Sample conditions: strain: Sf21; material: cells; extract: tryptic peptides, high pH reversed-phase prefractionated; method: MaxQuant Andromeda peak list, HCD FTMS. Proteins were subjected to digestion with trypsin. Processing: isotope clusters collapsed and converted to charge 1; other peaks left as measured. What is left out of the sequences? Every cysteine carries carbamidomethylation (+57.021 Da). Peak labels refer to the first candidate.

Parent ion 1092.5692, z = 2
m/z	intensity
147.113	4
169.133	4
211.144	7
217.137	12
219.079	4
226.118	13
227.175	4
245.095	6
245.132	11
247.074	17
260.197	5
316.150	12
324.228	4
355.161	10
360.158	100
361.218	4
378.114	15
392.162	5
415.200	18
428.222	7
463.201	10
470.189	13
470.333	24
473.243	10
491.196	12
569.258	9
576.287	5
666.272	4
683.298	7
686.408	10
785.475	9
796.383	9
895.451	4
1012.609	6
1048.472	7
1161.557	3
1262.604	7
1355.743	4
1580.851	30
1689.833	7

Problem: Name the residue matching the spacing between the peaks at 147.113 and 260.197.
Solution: Subtraction gives 113.084, which matches the residue mass of leucine or isoleucine (L/I) (113.084).

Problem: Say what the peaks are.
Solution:
147.113	y1
260.197	y2
470.333	y4
686.408	y6
785.475	y7
1012.609	y9
1355.743	y12
1580.851	y14
245.132	b2
360.158	b3
491.196	b4
217.137	a2
463.201	a4
211.144	internal-IP
219.079	internal-MD-CO
226.118	internal-PQ
227.175	internal-LI
247.074	internal-MD
316.150	internal-VSE
324.228	internal-PLI
355.161	internal-PQE
378.114	internal-MDM
470.189	internal-PQED
569.258	internal-PQEDV
683.298	internal-PQEDVN

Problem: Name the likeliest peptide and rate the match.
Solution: LMDMIPQEDVNIVSEPLIK (confidence 99%)

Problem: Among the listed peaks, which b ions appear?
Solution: b2, b3 and b4.

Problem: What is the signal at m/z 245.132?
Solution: Ion b2 is the peak at m/z 245.132: the first 2 residues (LM), charge 1+.

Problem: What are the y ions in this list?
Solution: y1, y2, y4, y6, y7, y9, y12 and y14.